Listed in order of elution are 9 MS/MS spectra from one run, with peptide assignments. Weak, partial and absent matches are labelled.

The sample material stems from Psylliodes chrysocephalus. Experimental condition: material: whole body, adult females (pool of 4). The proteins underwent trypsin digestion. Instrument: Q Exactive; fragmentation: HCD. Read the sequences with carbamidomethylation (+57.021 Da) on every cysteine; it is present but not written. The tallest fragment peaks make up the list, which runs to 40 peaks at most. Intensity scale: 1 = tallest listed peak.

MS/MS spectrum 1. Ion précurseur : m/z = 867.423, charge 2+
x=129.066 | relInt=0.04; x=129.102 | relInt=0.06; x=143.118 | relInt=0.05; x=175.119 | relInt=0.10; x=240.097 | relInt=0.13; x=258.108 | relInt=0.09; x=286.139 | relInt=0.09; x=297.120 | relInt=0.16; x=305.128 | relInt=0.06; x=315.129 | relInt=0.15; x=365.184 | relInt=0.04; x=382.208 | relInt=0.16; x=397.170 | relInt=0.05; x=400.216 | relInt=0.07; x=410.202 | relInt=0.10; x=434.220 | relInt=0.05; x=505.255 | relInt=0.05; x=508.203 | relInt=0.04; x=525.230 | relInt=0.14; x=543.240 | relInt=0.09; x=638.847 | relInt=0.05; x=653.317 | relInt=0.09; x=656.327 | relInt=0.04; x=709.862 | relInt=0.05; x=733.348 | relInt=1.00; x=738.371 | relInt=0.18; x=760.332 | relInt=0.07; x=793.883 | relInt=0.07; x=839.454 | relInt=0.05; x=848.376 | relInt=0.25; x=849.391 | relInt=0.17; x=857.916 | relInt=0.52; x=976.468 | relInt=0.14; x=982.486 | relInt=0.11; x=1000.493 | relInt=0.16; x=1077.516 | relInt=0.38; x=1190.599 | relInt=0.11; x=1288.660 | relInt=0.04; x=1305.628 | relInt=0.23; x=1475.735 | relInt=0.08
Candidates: {"EQGIDITKDPMAMQR isolated at M+1": 0.99}
Peak identities:
| m/z | ion |
|---|---|
| 175.119 | y1 |
| 240.097 | b2-H2O |
| 258.108 | b2 |
| 286.139 | GID internal |
| 297.120 | b3-H2O |
| 315.129 | b3 |
| 410.202 | b4-H2O |
| 434.220 | y3 |
| 505.255 | y4 |
| 525.230 | b5-H2O |
| 543.240 | b5 |
| 653.317 | y11++ |
| 656.327 | b6 |
| 709.862 | y12++ |
| 733.348 | y6 |
| 738.371 | y13++ |
| 793.883 | y14-NH3++ |
| 848.376 | y7 |
| 857.916 | p-H2O++ |
| 976.468 | y8 |
| 982.486 | b9-H2O |
| 1000.493 | b9 |
| 1077.516 | y9 |
| 1190.599 | y10 |
| 1305.628 | y11 |
| 1475.735 | y13 |

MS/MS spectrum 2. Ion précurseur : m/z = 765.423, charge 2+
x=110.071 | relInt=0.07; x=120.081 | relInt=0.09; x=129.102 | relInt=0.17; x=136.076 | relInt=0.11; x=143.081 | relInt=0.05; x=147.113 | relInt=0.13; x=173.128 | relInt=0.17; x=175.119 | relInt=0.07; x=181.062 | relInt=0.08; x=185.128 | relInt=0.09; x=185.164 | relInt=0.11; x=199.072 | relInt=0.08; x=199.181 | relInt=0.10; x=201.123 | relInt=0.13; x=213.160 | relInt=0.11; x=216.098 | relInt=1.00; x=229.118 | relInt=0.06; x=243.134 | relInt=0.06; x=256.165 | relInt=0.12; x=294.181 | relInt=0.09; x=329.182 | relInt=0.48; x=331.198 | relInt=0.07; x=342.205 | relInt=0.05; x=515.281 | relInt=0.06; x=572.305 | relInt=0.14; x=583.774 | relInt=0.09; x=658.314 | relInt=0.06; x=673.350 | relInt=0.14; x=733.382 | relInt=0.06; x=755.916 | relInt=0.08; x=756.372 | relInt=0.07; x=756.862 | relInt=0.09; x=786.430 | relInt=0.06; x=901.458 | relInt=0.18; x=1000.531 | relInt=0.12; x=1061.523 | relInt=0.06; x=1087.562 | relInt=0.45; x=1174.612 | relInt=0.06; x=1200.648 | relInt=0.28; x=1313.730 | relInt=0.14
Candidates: {"SQIISVDITGPSPSK isolated at M+1": 0.90}
Peak identities:
| m/z | ion |
|---|---|
| 129.102 | y1-H2O |
| 147.113 | y1 |
| 173.128 | IS-CO internal |
| 199.072 | b2-NH3 |
| 201.123 | IS internal |
| 216.098 | b2 |
| 229.118 | DI internal |
| 329.182 | b3 |
| 331.198 | y3 |
| 515.281 | y5 |
| 572.305 | y6 |
| 673.350 | y7 |
| 755.916 | p-H2O++ |
| 786.430 | y8 |
| 901.458 | y9 |
| 1000.531 | y10 |
| 1087.562 | y11 |
| 1200.648 | y12 |
| 1313.730 | y13 |

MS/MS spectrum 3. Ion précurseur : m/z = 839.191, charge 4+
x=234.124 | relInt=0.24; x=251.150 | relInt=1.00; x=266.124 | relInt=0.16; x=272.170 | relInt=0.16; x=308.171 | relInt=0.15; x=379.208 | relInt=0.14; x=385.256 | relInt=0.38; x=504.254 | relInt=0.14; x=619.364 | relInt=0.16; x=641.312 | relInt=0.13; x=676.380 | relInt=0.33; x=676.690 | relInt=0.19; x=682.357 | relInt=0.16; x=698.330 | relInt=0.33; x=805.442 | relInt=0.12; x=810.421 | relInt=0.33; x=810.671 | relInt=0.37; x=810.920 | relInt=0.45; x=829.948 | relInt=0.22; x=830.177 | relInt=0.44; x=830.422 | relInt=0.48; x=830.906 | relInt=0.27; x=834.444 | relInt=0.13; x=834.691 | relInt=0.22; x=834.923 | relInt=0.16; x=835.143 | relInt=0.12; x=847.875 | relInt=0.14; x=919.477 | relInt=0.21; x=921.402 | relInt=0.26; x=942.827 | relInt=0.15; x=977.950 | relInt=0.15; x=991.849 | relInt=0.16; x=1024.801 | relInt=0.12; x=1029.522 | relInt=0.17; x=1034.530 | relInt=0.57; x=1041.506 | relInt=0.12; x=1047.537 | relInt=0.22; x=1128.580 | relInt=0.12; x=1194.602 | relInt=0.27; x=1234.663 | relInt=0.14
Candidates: {"LHGAFGSDVVLLSRPEHASAIFQNEGPHPIR isolated at M+2": 0.90}
Peak identities:
| m/z | ion |
|---|---|
| 251.150 | b2 |
| 266.124 | HGA internal |
| 308.171 | b3 |
| 379.208 | b4 |
| 385.256 | y3 |
| 619.364 | y5 |
| 682.357 | b20+++ |
| 810.421 | y30++++ |
| 810.671 | y30++++ M+1 |
| 810.920 | y30++++ M+2 |
| 919.477 | y8 |
| 942.827 | y26+++ |
| 991.849 | y27+++ |
| 1029.522 | y9-H2O |
| 1034.530 | y29+++ |
| 1047.537 | y9 |
| 1128.580 | y20++ |
| 1194.602 | y10 |
| 1234.663 | y22++ |

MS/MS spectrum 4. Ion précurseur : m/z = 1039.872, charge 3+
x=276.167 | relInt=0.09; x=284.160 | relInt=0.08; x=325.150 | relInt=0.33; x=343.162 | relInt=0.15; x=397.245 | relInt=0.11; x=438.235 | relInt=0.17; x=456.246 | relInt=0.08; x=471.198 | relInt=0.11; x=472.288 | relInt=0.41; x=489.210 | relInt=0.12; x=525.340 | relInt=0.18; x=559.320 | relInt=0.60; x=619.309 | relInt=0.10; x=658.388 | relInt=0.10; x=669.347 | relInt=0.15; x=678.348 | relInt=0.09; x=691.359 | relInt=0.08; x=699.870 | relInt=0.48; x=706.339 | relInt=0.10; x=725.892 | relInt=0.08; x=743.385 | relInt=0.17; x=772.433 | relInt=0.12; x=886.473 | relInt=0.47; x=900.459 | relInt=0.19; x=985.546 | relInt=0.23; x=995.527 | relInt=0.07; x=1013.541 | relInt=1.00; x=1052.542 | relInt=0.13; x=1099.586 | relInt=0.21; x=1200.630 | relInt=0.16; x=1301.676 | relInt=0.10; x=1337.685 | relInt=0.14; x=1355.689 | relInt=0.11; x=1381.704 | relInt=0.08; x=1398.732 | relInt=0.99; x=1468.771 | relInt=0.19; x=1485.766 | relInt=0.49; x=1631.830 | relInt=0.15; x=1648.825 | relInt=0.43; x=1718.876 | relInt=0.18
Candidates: {"GGSTWKPSVIPTGSIYSPTTNVNNVSPVTR isolated at M+1": 0.99}
Peak identities:
| m/z | ion |
|---|---|
| 276.167 | y2 |
| 284.160 | PSV internal |
| 343.162 | PTGS internal |
| 397.245 | PSVI internal |
| 456.246 | PTGSI internal |
| 471.198 | b5-H2O |
| 472.288 | y4 |
| 489.210 | b5 |
| 559.320 | y5 |
| 619.309 | PTGSIY internal |
| 658.388 | y6 |
| 669.347 | b14-H2O++ |
| 678.348 | b14++ |
| 691.359 | y13-NH3++ |
| 699.870 | y13++ |
| 725.892 | b15-H2O++ |
| 743.385 | y14++ |
| 772.433 | y7 |
| 886.473 | y8 |
| 900.459 | b9 |
| 985.546 | y9 |
| 995.527 | b10-H2O |
| 1013.541 | b10 |
| 1052.542 | y20++ |
| 1099.586 | y10 |
| 1200.630 | y11 |
| 1301.676 | y12 |
| 1337.685 | b14-H2O |
| 1355.689 | b14 |
| 1381.704 | y13-NH3 |
| 1398.732 | y13 |
| 1468.771 | b15 |
| 1485.766 | y14 |
| 1631.830 | b16 |
| 1648.825 | y15 |
| 1718.876 | b17 |

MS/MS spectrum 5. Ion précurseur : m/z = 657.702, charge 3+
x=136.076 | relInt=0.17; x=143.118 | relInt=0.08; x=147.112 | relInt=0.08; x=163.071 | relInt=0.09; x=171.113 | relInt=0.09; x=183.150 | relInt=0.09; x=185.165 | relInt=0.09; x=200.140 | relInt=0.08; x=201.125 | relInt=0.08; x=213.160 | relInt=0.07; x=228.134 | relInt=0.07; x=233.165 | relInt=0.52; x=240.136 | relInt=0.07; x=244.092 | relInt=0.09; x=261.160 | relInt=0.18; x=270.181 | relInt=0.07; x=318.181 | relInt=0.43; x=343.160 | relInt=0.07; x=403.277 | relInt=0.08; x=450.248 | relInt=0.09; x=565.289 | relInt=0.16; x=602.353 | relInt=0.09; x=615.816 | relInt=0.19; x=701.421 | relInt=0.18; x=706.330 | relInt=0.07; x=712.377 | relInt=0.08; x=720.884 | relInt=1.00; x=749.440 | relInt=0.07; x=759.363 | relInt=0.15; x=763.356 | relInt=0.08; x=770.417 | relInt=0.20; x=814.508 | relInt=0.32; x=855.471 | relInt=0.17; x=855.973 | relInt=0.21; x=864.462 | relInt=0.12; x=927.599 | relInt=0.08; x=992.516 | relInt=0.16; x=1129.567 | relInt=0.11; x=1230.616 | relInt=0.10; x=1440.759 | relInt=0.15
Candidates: {"LFGLVPITHQDSLVFAGR isolated at M+1": 0.99}
Peak identities:
| m/z | ion |
|---|---|
| 143.118 | GL-CO internal |
| 171.113 | GL internal |
| 185.165 | LV-CO internal |
| 201.125 | SL internal |
| 213.160 | LV internal |
| 233.165 | a2 |
| 244.092 | QD internal |
| 261.160 | b2 |
| 270.181 | GLV internal |
| 318.181 | b3 |
| 450.248 | y4 |
| 565.289 | y10++ |
| 615.816 | y11++ |
| 712.377 | y13-NH3++ |
| 720.884 | y13++ |
| 770.417 | y14++ |
| 855.471 | y16++ |
| 855.973 | y16++ M+1 |
| 864.462 | y8 |
| 992.516 | y9 |
| 1129.567 | y10 |
| 1230.616 | y11 |
| 1440.759 | y13 |

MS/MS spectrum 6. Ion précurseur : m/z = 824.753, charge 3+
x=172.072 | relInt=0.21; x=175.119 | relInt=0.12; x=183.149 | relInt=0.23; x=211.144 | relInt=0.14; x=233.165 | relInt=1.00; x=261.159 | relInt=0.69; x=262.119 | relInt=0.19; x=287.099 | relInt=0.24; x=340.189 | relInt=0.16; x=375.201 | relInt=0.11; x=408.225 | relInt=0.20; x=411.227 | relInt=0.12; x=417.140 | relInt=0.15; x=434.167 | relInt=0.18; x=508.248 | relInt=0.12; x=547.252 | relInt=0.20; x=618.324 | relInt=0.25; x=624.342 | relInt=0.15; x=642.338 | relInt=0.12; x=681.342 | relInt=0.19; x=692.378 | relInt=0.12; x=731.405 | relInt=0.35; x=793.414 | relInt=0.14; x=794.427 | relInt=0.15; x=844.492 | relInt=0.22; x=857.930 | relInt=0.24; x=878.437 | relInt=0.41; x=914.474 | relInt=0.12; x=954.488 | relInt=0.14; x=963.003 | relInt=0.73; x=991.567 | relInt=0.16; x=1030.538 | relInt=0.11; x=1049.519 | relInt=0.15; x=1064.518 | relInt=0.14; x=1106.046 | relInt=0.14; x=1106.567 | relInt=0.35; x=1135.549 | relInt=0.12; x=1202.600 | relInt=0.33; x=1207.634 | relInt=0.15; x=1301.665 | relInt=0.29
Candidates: {"IFNGDPIEANVVGDHVLCIFNK isolated at M+1": 0.99}
Peak identities:
| m/z | ion |
|---|---|
| 172.072 | NG internal |
| 183.149 | PI-CO internal |
| 211.144 | PI internal |
| 233.165 | a2 |
| 261.159 | b2 |
| 262.119 | FN internal |
| 287.099 | NGD internal |
| 340.189 | PIE internal |
| 375.201 | b3 |
| 408.225 | y3 |
| 411.227 | PIEA internal |
| 434.167 | FNGD internal |
| 547.252 | b5 |
| 642.338 | y11-H2O++ |
| 681.342 | y5 |
| 793.414 | y14++ |
| 794.427 | y6 |
| 857.930 | y15++ |
| 914.474 | y16++ |
| 954.488 | y17-NH3++ |
| 963.003 | y17++ |
| 1030.538 | y8 |
| 1106.046 | b20++ |
| 1202.600 | y10 |
| 1301.665 | y11 |

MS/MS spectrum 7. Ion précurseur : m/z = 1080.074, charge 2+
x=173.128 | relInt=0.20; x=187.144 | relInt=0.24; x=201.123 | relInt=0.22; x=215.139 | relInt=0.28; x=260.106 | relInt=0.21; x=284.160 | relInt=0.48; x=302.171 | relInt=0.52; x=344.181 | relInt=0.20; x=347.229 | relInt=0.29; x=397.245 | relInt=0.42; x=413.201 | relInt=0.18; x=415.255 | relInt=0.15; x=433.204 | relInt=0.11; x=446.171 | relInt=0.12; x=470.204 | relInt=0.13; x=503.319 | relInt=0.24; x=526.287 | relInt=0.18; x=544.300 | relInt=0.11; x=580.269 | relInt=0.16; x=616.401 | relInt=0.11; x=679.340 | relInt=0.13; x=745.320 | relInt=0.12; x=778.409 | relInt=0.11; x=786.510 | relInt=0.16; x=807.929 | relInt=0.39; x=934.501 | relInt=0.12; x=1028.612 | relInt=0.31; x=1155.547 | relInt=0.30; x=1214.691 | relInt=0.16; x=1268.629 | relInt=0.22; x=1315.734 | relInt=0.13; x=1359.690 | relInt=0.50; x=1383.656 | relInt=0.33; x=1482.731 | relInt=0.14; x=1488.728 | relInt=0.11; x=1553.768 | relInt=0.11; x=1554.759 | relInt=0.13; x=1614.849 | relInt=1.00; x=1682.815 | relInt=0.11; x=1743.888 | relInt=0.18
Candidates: {"SITIEPSDTWGGQGLLGVSIK isolated at M+1": 0.99}
Peak identities:
| m/z | ion |
|---|---|
| 173.128 | a2 |
| 187.144 | IT-CO internal |
| 201.123 | b2 |
| 215.139 | IT internal |
| 284.160 | b3-H2O |
| 302.171 | b3 |
| 344.181 | TIE internal |
| 347.229 | y3 |
| 397.245 | b4-H2O |
| 415.255 | b4 |
| 503.319 | y5 |
| 526.287 | b5-H2O |
| 544.300 | b5 |
| 616.401 | y6 |
| 786.510 | y8 |
| 807.929 | y16++ |
| 1028.612 | y11 |
| 1214.691 | y12 |
| 1315.734 | y13 |
| 1614.849 | y16 |
| 1743.888 | y17 |

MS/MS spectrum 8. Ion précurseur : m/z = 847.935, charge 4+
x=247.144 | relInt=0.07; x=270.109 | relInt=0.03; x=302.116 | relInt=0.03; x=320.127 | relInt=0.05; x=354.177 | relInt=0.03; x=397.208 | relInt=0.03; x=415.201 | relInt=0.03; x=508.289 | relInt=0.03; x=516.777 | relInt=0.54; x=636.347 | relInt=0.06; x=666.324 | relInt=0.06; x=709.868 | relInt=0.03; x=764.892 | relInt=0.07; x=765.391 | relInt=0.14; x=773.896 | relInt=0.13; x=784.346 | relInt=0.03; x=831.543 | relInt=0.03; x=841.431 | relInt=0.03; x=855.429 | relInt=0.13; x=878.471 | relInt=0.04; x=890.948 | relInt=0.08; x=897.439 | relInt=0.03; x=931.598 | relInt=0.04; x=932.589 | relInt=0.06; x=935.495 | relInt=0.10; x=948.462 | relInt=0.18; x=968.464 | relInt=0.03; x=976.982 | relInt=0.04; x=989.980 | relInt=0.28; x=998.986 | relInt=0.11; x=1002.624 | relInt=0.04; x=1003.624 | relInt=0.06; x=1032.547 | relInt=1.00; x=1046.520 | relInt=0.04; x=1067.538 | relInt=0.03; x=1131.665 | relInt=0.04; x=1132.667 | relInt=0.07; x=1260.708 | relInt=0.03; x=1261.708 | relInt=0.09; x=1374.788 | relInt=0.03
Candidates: {"FVPGAGATEAELAVHLTQYADTLPGLEQYAVR isolated at M+1": 0.55, "something else": 0.45}
Peak identities:
| m/z | ion |
|---|---|
| 247.144 | b2 |
| 354.177 | PGAGA internal |
| 397.208 | PGLE internal |
| 508.289 | y4 |
| 516.777 | y9++ |
| 636.347 | y5 |
| 765.391 | y6 |
| 878.471 | y7 |
| 935.495 | y8 |
| 1032.547 | y9 |

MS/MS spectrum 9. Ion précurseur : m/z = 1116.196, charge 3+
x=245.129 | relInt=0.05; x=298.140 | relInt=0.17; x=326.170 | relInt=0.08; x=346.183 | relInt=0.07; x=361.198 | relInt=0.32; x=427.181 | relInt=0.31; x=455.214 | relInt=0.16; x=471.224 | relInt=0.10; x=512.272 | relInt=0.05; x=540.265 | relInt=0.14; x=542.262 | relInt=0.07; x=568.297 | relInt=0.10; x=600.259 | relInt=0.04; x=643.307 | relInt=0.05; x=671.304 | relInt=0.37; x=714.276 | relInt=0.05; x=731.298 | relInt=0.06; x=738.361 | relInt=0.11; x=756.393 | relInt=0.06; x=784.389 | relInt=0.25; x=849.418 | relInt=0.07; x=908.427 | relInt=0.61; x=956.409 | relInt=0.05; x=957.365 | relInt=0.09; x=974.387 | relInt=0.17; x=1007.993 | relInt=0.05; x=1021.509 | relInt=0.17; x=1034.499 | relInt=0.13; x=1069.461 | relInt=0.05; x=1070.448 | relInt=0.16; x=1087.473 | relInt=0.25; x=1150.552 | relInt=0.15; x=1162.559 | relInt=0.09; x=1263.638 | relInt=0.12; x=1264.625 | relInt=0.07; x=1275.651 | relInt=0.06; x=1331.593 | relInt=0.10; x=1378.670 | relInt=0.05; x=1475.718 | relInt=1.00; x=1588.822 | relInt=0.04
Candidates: {"MDLQNENEIPFPEAEIPDIELPTSFDWR isolated at M+1": 0.90}
Peak identities:
| m/z | ion |
|---|---|
| 245.129 | PF internal |
| 298.140 | PEA internal |
| 326.170 | IPD internal |
| 361.198 | y2 |
| 427.181 | PEAE internal |
| 455.214 | EIPD internal |
| 471.224 | PFPE internal |
| 540.265 | PEAEI internal |
| 542.262 | PFPEA internal |
| 568.297 | PDIEL internal |
| 671.304 | PFPEAE internal |
| 714.276 | b6-NH3 |
| 731.298 | b6 |
| 738.361 | y12++ |
| 908.427 | y7 |
| 957.365 | b8-NH3 |
| 974.387 | b8 |
| 1007.993 | y17++ |
| 1021.509 | y8 |
| 1069.461 | b9-H2O |
| 1070.448 | b9-NH3 |
| 1087.473 | b9 |
| 1150.552 | y9 |
| 1263.638 | y10 |
| 1331.593 | b11 |
| 1378.670 | y11 |
| 1475.718 | y12 |